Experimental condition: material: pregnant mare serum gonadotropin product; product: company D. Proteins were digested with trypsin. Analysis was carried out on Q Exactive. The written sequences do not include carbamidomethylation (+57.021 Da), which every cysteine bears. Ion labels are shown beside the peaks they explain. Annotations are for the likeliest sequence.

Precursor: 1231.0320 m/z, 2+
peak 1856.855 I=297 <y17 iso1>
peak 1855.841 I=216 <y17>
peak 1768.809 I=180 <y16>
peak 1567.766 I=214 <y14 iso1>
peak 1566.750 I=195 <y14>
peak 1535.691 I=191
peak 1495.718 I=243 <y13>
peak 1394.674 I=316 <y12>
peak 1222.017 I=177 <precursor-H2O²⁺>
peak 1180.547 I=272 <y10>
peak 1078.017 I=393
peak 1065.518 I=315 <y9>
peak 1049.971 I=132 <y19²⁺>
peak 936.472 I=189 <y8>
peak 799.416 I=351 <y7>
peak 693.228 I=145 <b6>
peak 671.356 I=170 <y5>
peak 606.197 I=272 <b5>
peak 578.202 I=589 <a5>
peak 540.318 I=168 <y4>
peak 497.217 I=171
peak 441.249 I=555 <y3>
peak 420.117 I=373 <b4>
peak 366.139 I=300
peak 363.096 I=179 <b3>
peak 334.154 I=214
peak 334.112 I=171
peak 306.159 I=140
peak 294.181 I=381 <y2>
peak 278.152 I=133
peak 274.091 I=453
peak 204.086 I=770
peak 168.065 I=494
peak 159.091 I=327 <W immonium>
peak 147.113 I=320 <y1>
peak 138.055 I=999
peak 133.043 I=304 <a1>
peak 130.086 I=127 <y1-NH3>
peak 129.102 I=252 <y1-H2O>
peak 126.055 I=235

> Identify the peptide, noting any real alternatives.
CSDGWSSDATTLDEHGAMVFFK, confident, 99%

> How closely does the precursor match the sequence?
Against the calculated m/z of 1231.0254, the error is +5.4 ppm.

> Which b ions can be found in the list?
b3, b4, b5 and b6.

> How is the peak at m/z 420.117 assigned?
m/z 420.117 is labelled b4, which refers to the first 4 residues (CSDG), charge 1+.